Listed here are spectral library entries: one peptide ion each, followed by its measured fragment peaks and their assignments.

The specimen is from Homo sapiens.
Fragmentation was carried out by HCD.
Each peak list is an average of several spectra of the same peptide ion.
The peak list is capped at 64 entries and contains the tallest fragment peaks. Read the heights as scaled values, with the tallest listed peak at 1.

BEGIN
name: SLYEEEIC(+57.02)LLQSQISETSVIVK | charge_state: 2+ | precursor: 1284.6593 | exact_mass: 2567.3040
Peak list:
109.826 | 0.143;
131.085 | 0.217;
131.099 | 0.165;
136.075 | 0.462 (Y immonium);
136.283 | 0.177;
140.650 | 0.178;
162.421 | 0.188;
245.174 | 0.250;
293.112 | 0.240 (int YE);
359.264 | 0.262 (y3);
388.134 | 0.277 (int EEE);
389.179 | 0.316;
422.153 | 0.294 (int YEE);
453.750 | 0.248;
481.398 | 0.599;
545.363 | 0.301 (y5);
622.274 | 0.294 (b5);
646.418 | 0.258 (y6);
700.333 | 0.232;
717.341 | 0.240;
733.303 | 0.313 (b6-H2O);
751.315 | 0.273 (b6);
862.488 | 0.721 (y8);
961.302 | 0.282;
975.570 | 0.307 (y9);
1024.429 | 0.323 (b8);
1043.944 | 0.276;
1046.650 | 0.277;
1076.478 | 0.274;
1101.673 | 0.382;
1103.622 | 0.284 (y10);
1130.829 | 0.355;
1137.515 | 0.488 (b9);
1139.529 | 0.286;
1190.658 | 1.000 (y11);
1204.664 | 0.263;
1241.750 | 0.346;
1301.688 | 0.337 (y12-NH3);
1318.721 | 0.879 (y12);
1431.803 | 0.927 (y13);
1544.879 | 0.583 (y14);
1704.920 | 0.742 (y15)
END
Assignment confidence: 99%

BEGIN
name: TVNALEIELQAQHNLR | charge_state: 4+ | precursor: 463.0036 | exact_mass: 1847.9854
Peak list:
101.071 | 0.230 (Q immonium);
102.055 | 0.551 (E immonium);
110.072 | 0.357 (H immonium);
120.081 | 0.111;
129.102 | 0.185;
130.050 | 0.150;
131.118 | 0.105;
136.076 | 0.113;
158.093 | 0.253 (y1-NH3);
173.129 | 0.605 (a2);
175.119 | 0.549 (y1);
186.088 | 0.224 (int NA);
197.129 | 0.501;
201.124 | 0.357 (b2);
215.139 | 0.657 (int LE-CO);
225.124 | 0.216 (int LE-H2O);
242.150 | 0.250 (int LQ);
243.134 | 0.432 (int LE);
246.156 | 0.235;
270.157 | 0.161 (y4++);
288.203 | 0.193 (y2);
299.172 | 0.167 (int NAL);
313.151 | 0.119;
315.166 | 0.510 (b3);
320.172 | 0.124;
326.172 | 0.113;
348.167 | 0.388;
353.182 | 0.259;
354.167 | 0.140;
359.029 | 0.231;
368.193 | 0.211 (b4-H2O);
369.705 | 0.254 (y6++);
385.220 | 0.119 (y3-NH3);
386.204 | 0.613 (b4);
402.247 | 0.549 (y3);
424.728 | 0.404;
425.221 | 0.589 (y7-NH3++);
428.216 | 0.119 (int NALE);
429.090 | 0.151;
433.733 | 0.162 (y7++);
444.232 | 0.309;
444.276 | 0.132;
451.881 | 0.131;
454.200 | 0.102;
457.555 | 0.438;
472.758 | 0.118;
481.277 | 0.158 (b5-H2O);
490.276 | 0.535 (y8++);
499.289 | 0.108 (b5);
509.181 | 0.119;
537.279 | 0.118;
539.306 | 0.771 (y4);
545.792 | 0.443 (y9-H2O++);
554.799 | 0.310 (y9++);
610.322 | 0.150 (b6-H2O);
611.340 | 0.212 (y10++);
628.332 | 0.111 (b6);
650.340 | 0.116 (y5-NH3);
667.364 | 0.556 (y5);
682.250 | 0.179;
721.376 | 0.100 (y6-NH3);
738.402 | 1.000 (y6);
866.462 | 0.437 (y7);
979.545 | 0.142 (y8)
END
Assignment confidence: 99%